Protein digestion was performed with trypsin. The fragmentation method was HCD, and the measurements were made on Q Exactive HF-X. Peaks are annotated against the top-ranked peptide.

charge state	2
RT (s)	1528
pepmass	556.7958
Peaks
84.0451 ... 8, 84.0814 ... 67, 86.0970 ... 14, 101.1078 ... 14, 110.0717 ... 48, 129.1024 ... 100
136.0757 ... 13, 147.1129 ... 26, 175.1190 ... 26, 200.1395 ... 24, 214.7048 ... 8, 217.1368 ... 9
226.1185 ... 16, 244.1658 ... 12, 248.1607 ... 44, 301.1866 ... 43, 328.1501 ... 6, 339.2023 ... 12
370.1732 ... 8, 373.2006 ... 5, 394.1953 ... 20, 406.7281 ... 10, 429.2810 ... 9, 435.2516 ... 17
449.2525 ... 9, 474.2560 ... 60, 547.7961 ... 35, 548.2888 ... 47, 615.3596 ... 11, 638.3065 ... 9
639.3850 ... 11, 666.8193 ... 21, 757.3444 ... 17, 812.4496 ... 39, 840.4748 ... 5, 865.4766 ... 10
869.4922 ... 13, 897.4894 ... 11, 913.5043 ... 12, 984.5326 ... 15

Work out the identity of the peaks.
y1 = 147.1129, y2 = 244.1658, y3 = 301.1866, y4 = 429.2810, y5 = 615.3596, y7 = 840.4748, y8 = 897.4894, y8++ = 449.2525, y9 = 984.5326, b4 = 370.1732, y1-H2O = 129.1024, p-H2O++ = 547.7961, p-NH3++ = 548.2888, imm Q-NH3 = 84.0451, imm K-NH3 = 84.0814, imm K = 101.1078

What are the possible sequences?
QSGPQWKGPK (99%)
Another precursor seems to contribute: KATPQIPETK [z=2] - b2 = 200.1395, y2 = 248.1607, y4 = 474.2560, b6 = 639.3850, y7 = 812.4496, b8 = 865.4766, y8 = 913.5043